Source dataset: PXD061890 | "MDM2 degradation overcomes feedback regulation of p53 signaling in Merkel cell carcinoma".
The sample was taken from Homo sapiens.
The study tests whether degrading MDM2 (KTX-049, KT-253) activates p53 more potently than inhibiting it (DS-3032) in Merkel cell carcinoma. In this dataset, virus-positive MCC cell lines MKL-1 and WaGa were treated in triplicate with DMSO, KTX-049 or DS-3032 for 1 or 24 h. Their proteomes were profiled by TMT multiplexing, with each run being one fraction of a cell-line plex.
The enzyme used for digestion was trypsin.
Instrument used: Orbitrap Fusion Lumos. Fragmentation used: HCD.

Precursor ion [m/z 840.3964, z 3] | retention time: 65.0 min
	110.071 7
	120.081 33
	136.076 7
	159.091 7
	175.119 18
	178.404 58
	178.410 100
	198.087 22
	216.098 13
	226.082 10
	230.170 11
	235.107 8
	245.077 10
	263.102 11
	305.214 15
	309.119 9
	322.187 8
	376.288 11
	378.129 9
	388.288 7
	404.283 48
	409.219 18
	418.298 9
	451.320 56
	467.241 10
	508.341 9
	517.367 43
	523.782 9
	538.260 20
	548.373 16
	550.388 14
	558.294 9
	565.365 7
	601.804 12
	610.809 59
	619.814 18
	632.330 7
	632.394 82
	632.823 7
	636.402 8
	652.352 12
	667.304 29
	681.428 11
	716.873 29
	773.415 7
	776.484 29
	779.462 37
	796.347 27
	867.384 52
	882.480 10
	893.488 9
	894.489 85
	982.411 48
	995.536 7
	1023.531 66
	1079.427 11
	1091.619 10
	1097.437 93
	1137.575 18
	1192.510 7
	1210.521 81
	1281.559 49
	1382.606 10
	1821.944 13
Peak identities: y1 +R = 175.119 | y2 +F = 322.187 | y3 +S = 409.219 | y4 +E = 538.260 | y5 +E = 667.304 | y6 +E = 796.347 | y7 +A = 867.384 | y8 +D = 982.411 | y9 +D = 1097.437 | y10 +L = 1210.521 | y11 +A = 1281.559 | y12 +T = 1382.606 | b1 +[TMTpro]-V = 404.283 | b2 +I = 517.367 | b3 +D = 632.394 | b4 +F = 779.462 | b5 +D = 894.489 | b6 +E = 1023.531 | b7 +N = 1137.575 | y9-H2O = 1079.427 | y10-H2O = 1192.510 | a1 = 376.288 | a6 = 995.536 | internal NT-H2O = 198.087 | internal NT = 216.098 | internal SF = 235.107 | internal DE = 245.077 | internal DF = 263.102 | internal DFD = 378.129 | imm F = 120.081 | whole tag = 305.214
Peptide candidates: {"[TMTpro]-VIDFDENTALDDAEEESFR": "99%"}
Modified residues: a TMTpro tag on the N-terminus
Elemental formula: C102[13C]7H164N24[15N]2O42
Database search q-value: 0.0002
Species: Homo sapiens
Measured neutral mass: 2518.167 Da